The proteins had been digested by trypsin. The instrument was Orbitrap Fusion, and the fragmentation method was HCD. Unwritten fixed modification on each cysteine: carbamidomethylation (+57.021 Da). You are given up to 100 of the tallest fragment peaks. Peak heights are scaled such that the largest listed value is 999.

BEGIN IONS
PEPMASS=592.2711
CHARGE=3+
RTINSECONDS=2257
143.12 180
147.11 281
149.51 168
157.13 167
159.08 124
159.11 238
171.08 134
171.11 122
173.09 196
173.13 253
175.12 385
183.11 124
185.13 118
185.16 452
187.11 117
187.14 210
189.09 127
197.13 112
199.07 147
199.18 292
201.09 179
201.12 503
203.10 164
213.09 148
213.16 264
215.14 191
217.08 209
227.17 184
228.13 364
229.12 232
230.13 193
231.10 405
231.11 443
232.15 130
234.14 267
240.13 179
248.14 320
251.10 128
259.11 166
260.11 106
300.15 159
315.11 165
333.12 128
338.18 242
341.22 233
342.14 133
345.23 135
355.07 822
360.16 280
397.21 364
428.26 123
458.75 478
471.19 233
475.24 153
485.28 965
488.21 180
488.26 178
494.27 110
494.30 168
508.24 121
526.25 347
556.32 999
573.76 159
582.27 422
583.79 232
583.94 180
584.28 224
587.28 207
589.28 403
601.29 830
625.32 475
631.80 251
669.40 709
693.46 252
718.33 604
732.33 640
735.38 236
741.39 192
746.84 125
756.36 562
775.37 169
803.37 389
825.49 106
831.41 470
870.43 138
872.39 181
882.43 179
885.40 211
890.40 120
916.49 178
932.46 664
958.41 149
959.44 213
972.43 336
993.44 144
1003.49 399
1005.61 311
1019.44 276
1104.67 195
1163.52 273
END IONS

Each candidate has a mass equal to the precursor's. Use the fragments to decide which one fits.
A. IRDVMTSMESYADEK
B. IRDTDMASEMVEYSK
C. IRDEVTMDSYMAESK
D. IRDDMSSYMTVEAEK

B. Matched b and y ions by option: 1 for A, 13 for B, 2 for C and 2 for D.

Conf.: 0.99
Ions assigned: 147.11 = y_1+ | 234.14 = y_2+ | 342.14 = internal EMV-H2O | 360.16 = internal EMV | 397.21 = y_3+ | 508.24 = y_4-H2O+ | 526.25 = y_4+ | 601.29 = b_5+ | 625.32 = y_5+ | 732.33 = b_6+ | 756.36 = y_6+ | 775.37 = a_7+ | 803.37 = b_7+ | 872.39 = b_8-H2O+ | 885.40 = y_7+ | 890.40 = b_8+ | 972.43 = y_8+ | 1019.44 = b_9+